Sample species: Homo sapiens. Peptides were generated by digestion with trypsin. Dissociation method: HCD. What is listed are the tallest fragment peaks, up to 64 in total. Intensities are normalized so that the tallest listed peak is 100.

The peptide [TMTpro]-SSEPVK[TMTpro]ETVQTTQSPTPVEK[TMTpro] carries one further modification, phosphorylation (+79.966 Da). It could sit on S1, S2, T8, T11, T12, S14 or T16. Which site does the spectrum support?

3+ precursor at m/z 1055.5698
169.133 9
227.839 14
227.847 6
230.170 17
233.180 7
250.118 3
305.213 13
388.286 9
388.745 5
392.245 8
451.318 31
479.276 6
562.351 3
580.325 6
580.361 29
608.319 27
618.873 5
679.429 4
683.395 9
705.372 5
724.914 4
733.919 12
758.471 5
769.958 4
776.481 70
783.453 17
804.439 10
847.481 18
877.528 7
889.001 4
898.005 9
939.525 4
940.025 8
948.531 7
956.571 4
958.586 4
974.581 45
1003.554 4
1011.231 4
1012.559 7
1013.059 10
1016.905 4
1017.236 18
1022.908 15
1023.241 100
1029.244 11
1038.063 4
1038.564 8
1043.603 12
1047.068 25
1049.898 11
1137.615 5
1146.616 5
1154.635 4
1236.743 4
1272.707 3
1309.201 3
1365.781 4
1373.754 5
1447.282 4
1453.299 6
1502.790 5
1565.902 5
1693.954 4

b12^2+ at 948.531 and b13^2+ at 1012.559 will fit S14 but will not fit T12. S14, not T16, is consistent with y5 at 877.528 and y6 at 974.581. Looking at b11^2+ at 898.005, b12^2+ at 948.531 and b13^2+ at 1012.559, the match is with S14, not with T11. The answer is S14, corresponding to [TMTpro]-SSEPVK[TMTpro]ETVQTTQS[Phospho]PTPVEK[TMTpro].

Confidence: firm
Fragment ions: 305.213 [tag ion] | 388.745 [y4^2+] | 392.245 [b1] | 451.318 [y1] | 479.276 [b2] | 562.351 [y2-H2O] | 580.325 [a3] | 580.361 [y2] | 608.319 [b3] | 618.873 [b6^2+] | 679.429 [y3] | 683.395 [b7^2+] | 705.372 [b4] | 724.914 [b8-H2O^2+] | 733.919 [b8^2+] | 758.471 [y4-H2O] | 776.481 [y4] | 783.453 [b9^2+] | 804.439 [b5] | 847.481 [b10^2+] | 877.528 [y5] | 889.001 [b11-H2O^2+] | 898.005 [b11^2+] | 939.525 [b12-H2O^2+] | 940.025 [b12-H2O^2+ isotope] | 948.531 [b12^2+] | 956.571 [y6-H2O] | 958.586 [PVK[TMTpro]ETV internal] | 974.581 [y6] | 1003.554 [b13-H2O^2+] | 1012.559 [b13^2+] | 1013.059 [b13^2+ isotope] | 1022.908 [parent-H3PO4^3+] | 1043.603 [y7-H3PO4] | 1047.068 [b14-H3PO4^2+] | 1049.898 [parent-NH3^3+] | 1236.743 [b6] | 1272.707 [y9-H3PO4] | 1365.781 [b7] | 1373.754 [y10-H3PO4] | 1565.902 [b9] | 1693.954 [b10]